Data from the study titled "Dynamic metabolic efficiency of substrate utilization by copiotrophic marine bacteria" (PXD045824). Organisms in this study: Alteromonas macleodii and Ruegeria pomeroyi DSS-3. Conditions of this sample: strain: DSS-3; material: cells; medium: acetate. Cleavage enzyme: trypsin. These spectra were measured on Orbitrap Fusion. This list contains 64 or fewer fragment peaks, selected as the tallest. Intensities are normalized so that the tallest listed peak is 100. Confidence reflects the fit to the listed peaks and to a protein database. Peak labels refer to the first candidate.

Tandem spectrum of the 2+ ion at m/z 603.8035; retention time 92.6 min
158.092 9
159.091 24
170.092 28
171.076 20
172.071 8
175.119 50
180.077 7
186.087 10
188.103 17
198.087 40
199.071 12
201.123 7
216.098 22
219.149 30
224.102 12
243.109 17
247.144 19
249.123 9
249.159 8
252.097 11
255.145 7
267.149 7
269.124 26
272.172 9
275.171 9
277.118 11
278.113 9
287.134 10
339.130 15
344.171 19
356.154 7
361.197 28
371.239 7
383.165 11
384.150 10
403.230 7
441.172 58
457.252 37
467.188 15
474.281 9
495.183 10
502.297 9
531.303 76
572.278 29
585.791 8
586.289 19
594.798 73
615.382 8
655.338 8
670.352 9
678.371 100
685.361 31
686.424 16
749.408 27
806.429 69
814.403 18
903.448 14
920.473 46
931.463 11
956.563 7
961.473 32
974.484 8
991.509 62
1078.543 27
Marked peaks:
  175.119 y1 +R
  361.197 y2 +W
  474.281 y3 +L
  531.303 y4 +G
  678.371 y5 +F
  749.408 y6 +A
  806.429 y7 +G
  920.473 y8 +N
  991.509 y9 +A
  1078.543 y10 +S
  216.098 b2 +QS
  287.134 b3 +A
  158.092 y1-NH3
  344.171 y2-NH3
  457.252 y3-NH3
  903.448 y8-NH3
  974.484 y9-NH3
  198.087 b2-H2O
  199.071 b2-NH3
  269.124 b3-H2O
  383.165 b4-H2O
  384.150 b4-NH3
  441.172 b5-NH3
  188.103 a2
  594.798 precursor-H2O 2+
  172.071 internal-NG
  186.087 internal-AN
  243.109 internal-ANG
  159.091 imm W
Likeliest peptide: QSANGAFGLWR [99%]
Calculated monoisotopic mass: 1205.5942 Da | Precursor error: -1.4 ppm | Backbone bonds with an ion: 10 of 10 | From protein: PAN domain protein (SPO0133, Q5LWT4) | Residues: 1412-1422 | Organism: Ruegeria pomeroyi | Order not fixed by the main ion series: none